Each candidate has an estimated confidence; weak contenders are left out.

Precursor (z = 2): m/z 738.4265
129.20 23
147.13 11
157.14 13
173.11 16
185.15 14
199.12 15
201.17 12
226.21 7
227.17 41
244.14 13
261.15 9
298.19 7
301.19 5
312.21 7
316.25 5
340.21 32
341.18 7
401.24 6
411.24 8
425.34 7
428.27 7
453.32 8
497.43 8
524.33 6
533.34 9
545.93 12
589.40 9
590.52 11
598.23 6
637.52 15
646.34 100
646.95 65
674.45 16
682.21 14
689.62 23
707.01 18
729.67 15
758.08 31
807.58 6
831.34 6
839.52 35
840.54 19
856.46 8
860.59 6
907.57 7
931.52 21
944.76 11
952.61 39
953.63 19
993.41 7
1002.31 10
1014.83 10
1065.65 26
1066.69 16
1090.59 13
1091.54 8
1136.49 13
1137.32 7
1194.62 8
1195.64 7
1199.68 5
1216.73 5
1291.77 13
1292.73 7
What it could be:
1) LAPEIITATQYKK - near certain
Modifications: none | Chemical formula: C68H114N16O20 | Monoisotopic mass: 1474.8395 Da | Error: -0.7 ppm | Explained intensity: 43% | Bond coverage: 7 of 12 | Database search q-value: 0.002 | Organism: Mus musculus
Peak identities:
  147.13 y1
  839.52 y7
  952.61 y8
  1065.65 y9
  533.34 y9(2+)
  1194.62 y10
  1291.77 y11
  646.34 y11(2+)
  682.21 y12(2+)
  185.15 b2
  411.24 b4
  524.33 b5
  637.52 b6
  129.20 y1-18
  157.14 a2
  729.67 prec-18(2+)
  840.54 y7 isotope
  953.63 y8 isotope
  1066.69 y9 isotope
  1195.64 y10 isotope
  1292.73 y11 isotope

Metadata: The biological material was derived from Mus musculus. Conditions of this sample: strain: TX1072 female embryonic stem cell line or derived clone; material: embryonic stem cell nuclear extract; extract: anti-FLAG immunoprecipitation, on-bead digest. Protease used: trypsin. The instrument in this experiment was Orbitrap Fusion; ions were fragmented by HCD. Fragments were measured at unit resolution, so match them within 0.5 m/z.